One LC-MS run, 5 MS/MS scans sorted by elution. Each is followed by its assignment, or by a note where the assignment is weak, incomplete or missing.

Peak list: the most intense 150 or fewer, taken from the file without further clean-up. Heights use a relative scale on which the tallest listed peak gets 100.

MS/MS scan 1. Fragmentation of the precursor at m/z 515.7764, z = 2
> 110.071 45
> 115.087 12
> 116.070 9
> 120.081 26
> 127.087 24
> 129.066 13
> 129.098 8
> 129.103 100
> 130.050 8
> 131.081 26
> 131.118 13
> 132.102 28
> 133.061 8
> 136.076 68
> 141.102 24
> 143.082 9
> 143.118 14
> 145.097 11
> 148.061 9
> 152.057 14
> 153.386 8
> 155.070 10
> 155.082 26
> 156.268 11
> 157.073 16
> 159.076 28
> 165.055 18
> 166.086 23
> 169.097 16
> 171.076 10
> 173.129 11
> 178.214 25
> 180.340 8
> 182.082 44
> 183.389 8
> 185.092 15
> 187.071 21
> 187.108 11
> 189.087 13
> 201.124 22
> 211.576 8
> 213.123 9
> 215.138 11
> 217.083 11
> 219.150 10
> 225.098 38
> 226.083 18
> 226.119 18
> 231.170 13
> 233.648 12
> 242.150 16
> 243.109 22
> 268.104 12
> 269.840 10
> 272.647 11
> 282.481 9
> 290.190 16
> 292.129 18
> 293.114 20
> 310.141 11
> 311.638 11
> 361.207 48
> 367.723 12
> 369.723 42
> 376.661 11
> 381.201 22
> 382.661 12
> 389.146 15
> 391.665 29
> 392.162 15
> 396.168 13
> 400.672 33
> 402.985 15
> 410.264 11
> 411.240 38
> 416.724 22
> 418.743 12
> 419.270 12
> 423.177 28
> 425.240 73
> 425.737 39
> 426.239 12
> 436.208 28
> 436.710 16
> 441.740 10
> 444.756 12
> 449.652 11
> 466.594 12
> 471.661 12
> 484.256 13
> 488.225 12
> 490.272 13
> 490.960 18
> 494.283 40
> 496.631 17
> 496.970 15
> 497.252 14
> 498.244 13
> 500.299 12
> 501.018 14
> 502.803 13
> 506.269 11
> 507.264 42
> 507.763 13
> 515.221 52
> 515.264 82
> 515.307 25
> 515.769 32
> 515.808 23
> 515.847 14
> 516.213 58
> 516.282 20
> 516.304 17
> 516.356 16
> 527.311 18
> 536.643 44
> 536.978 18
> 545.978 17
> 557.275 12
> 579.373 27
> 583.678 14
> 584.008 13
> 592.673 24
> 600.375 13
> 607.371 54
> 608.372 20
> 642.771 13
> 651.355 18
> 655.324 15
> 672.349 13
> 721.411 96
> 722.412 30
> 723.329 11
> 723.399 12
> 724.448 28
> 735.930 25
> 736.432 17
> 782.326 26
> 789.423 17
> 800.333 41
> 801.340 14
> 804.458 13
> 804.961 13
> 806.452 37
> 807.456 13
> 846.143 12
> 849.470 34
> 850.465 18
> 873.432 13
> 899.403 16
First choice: SHRLINQY
Confidence in the match: 0.95
PTMs: none; Precursor error: +2.6 ppm; Neutral mass: 1029.538 Da; Residues the ladder does not order: S1-H2
Fragment ions: 182.082: y1 +Y; 310.141: y2 +Q; 806.452: y6; 225.098: b2 +SH; 381.201: b3 +R; 494.283: b4 +L; 607.371: b5 +I; 721.411: b6 +N; 361.207: b6^2; 849.470: b7 +Q; 425.240: b7^2; 292.129: y2-18; 293.114: y2-17; 789.423: y6-17; 416.724: b7-17^2; 579.373: a5; 507.264: p-17^2; 110.071: H immonium; 136.076: Y immonium; 507.763: p-17^2 isotope; 608.372: b5 isotope; 722.412: b6 isotope; 807.456: y6 isotope

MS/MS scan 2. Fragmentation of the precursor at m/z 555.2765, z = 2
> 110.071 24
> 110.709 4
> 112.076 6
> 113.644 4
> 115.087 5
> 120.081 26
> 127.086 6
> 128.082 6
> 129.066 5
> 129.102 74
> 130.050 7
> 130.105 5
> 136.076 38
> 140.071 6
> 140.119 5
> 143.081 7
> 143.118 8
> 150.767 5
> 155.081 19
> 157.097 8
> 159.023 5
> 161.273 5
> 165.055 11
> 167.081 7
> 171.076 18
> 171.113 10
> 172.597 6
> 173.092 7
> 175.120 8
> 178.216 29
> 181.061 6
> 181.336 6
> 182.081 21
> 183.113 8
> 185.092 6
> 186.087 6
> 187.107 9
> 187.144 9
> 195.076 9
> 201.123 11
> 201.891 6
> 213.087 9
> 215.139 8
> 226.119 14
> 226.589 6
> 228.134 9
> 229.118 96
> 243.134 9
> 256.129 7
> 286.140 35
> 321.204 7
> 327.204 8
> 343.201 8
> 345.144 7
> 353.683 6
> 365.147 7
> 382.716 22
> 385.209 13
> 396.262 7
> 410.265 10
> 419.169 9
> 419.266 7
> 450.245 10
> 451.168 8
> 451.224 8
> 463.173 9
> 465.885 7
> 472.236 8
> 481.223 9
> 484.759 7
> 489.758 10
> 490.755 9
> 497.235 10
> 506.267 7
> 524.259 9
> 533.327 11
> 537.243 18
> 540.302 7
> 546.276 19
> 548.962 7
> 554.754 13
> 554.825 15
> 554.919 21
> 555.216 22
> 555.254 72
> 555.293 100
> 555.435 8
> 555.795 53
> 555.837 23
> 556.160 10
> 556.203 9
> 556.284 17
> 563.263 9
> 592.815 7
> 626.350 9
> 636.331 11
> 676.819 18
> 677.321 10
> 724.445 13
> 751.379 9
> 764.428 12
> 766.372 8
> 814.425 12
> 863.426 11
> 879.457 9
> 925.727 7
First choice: unassigned
Neutral mass: 1108.538 Da

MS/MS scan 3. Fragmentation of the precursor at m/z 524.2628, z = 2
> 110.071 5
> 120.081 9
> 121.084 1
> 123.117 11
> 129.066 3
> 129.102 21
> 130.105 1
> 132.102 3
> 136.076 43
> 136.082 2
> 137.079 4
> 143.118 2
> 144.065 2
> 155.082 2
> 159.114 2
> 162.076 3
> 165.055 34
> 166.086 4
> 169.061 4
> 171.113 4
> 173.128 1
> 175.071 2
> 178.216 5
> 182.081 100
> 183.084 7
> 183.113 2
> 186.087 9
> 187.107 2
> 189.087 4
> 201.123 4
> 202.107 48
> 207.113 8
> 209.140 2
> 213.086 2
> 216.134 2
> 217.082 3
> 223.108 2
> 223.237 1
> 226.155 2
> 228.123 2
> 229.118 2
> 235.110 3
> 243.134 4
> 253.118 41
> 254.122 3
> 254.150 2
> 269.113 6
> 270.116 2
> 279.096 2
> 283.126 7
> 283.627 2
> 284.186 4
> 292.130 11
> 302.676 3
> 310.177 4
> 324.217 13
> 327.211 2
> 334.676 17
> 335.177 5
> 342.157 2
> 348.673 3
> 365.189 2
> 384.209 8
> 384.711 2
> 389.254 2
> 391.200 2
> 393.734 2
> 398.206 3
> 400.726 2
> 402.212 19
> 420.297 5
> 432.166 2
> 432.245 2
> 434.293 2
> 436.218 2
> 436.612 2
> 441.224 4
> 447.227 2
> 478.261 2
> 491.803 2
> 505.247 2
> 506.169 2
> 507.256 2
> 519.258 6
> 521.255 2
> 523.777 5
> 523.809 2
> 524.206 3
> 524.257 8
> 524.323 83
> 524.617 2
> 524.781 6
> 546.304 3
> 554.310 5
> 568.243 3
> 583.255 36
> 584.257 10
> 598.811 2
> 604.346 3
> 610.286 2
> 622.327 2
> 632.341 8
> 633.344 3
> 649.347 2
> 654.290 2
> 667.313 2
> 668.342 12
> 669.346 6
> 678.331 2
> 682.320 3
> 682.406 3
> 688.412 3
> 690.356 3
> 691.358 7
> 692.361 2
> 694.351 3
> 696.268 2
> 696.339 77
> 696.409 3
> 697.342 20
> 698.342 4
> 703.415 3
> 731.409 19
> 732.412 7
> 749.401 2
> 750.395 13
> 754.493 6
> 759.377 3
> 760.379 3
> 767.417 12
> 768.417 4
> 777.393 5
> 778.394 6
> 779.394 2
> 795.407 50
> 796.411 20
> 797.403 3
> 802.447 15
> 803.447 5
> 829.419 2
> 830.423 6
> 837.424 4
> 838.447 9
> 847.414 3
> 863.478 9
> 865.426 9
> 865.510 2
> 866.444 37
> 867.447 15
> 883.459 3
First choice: KGYSM[+15.9949]IVAY
Confidence in the match: 0.90
PTMs: oxidation on M5; Precursor error: +0.4 ppm; Neutral mass: 1046.511 Da; Residues the ladder does not order: K1-S4
Fragment ions: 182.081: y1 +Y; 253.118: y2 +A; 436.218: b4; 583.255: b5 +M[+15.9949]; 292.130: b5^2; 696.339: b6 +I; 348.673: b6^2; 795.407: b7 +V; 398.206: b7^2; 866.444: b8 +A; 519.258: b5-64; 283.126: b5-18^2; 632.341: b6-64; 678.331: b6-18; 731.409: b7-64; 777.393: b7-18; 802.447: b8-64; 668.342: a6; 767.417: a7; 838.447: a8; 143.118: internal-VA-28; 171.113: internal-VA; 447.227: internal-SM[+15.9949]IV; 136.076: Y immonium; 137.079: Y immonium isotope; 183.084: y1 isotope; 254.122: y2 isotope; 283.627: b5-18^2 isotope; 584.257: b5 isotope; 633.344: b6-64 isotope; 669.346: a6 isotope; 697.342: b6 isotope; 698.342: b6 2nd isotope; 732.412: b7-64 isotope; 768.417: a7 isotope; 796.411: b7 isotope; 803.447: b8-64 isotope; 867.447: b8 isotope

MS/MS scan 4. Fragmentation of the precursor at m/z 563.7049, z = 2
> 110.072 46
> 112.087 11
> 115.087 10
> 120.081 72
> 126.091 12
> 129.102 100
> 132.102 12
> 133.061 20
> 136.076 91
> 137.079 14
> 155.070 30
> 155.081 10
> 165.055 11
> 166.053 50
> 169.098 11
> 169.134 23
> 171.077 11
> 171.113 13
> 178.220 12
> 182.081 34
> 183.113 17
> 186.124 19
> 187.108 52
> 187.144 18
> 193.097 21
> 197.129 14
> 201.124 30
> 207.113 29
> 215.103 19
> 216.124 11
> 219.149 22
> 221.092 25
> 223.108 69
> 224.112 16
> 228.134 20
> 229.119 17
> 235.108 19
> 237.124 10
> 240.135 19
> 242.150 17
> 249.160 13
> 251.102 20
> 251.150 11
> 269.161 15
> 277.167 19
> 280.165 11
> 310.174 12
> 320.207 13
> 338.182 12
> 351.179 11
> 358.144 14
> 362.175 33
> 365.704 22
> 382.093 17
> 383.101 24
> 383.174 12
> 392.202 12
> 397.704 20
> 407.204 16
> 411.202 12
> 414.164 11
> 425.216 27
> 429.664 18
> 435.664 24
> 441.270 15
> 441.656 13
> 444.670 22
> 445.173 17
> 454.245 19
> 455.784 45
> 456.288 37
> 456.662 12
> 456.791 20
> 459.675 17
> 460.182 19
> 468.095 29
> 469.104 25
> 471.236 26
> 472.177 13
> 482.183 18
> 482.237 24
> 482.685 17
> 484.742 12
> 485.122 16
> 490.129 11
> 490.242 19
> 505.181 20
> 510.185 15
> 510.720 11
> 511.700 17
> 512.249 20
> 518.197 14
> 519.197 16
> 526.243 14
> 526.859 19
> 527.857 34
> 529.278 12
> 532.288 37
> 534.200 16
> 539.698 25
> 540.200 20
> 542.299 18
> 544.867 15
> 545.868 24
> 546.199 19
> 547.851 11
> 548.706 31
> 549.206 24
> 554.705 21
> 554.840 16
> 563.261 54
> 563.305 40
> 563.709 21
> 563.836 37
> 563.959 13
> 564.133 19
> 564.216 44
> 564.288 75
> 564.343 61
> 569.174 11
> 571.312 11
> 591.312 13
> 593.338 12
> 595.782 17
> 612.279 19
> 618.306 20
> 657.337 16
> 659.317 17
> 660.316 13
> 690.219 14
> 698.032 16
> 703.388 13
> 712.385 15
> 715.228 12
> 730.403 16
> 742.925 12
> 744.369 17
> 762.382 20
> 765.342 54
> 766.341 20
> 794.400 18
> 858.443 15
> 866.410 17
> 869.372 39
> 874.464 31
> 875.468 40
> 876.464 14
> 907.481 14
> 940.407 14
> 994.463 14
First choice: no peptide assigned
Neutral mass: 1125.395 Da

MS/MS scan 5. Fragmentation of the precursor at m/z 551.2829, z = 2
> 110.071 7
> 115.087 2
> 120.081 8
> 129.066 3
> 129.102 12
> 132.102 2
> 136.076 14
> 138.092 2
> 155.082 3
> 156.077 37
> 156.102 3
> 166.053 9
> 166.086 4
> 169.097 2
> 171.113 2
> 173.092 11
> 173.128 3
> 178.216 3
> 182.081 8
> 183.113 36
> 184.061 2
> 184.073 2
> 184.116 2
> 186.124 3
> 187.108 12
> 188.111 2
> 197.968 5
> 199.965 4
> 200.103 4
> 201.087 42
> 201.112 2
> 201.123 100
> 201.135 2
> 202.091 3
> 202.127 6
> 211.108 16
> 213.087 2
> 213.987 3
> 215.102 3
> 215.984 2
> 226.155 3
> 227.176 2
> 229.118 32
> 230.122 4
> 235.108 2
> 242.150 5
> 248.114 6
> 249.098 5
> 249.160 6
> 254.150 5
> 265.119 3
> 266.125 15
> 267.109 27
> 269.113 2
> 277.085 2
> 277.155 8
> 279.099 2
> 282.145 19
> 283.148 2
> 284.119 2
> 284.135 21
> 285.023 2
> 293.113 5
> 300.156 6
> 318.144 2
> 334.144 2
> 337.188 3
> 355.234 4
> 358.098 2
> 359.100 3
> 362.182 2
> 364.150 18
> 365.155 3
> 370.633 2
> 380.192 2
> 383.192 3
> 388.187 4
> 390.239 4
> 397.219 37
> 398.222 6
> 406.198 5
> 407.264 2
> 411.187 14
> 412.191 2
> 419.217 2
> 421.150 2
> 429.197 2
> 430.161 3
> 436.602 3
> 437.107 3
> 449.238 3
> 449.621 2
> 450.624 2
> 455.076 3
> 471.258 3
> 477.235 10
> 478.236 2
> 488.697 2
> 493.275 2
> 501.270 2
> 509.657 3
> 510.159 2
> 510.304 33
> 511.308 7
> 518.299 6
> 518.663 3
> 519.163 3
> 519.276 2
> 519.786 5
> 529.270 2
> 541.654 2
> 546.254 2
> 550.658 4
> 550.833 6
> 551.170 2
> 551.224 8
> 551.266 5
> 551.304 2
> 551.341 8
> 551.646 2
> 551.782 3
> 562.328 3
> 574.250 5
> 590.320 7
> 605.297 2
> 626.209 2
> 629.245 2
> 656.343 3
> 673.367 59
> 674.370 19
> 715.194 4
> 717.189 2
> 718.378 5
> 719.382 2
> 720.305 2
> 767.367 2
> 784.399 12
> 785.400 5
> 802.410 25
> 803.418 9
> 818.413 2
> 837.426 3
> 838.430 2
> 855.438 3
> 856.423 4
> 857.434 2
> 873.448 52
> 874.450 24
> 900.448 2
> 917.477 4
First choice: EVAEYLLQH
Confidence in the match: 0.98
PTMs: none; Precursor error: +0.9 ppm; Neutral mass: 1100.551 Da; Residues the ladder does not order: E1-V2
Fragment ions: 156.077: y1 +H; 284.135: y2 +Q; 397.219: y3 +L; 510.304: y4 +L; 673.367: y5 +Y; 337.188: y5^2; 802.410: y6 +E; 873.448: y7 +A; 229.118: b2 +EV; 300.156: b3 +A; 429.197: b4 +E; 266.125: y2-18; 267.109: y2-17; 380.192: y3-17; 493.275: y4-17; 656.343: y5-17; 784.399: y6-18; 855.438: y7-18; 856.423: y7-17; 211.108: b2-18; 282.145: b3-18; 411.187: b4-18; 574.250: b5-18; 201.123: a2; 171.113: internal-VA; 173.092: internal-AE-28; 201.087: internal-AE; 227.176: internal-LL; 242.150: internal-LQ; 249.160: internal-YL-28; 265.119: internal-EY-28; 277.155: internal-YL; 293.113: internal-EY; 355.234: internal-LLQ; 364.150: internal-AEY; 388.187: internal-EYL-18; 390.239: internal-YLL; 406.198: internal-EYL; 477.235: internal-AEYL; 518.299: internal-YLLQ; 110.071: H immonium; 136.076: Y immonium; 202.127: a2 isotope; 230.122: b2 isotope; 283.148: b3-18 isotope; 365.155: internal-AEY isotope; 398.222: y3 isotope; 412.191: b4-18 isotope; 478.236: internal-AEYL isotope; 511.308: y4 isotope; 674.370: y5 isotope; 785.400: y6-18 isotope; 803.418: y6 isotope; 874.450: y7 isotope

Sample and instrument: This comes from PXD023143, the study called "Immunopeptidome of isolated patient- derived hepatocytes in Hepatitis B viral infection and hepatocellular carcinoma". Sample organism: Homo sapiens. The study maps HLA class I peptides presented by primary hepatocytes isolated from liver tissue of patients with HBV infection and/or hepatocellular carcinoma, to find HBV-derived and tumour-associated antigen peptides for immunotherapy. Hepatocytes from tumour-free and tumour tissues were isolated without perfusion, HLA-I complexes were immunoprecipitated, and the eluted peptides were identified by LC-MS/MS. Experimental condition: extract: HLA-I bound peptides (immunoprecipitation). Was there a digestion step? No, the peptides were measured without protease treatment. Fragmentation was carried out by HCD, with Orbitrap Fusion Lumos as the instrument.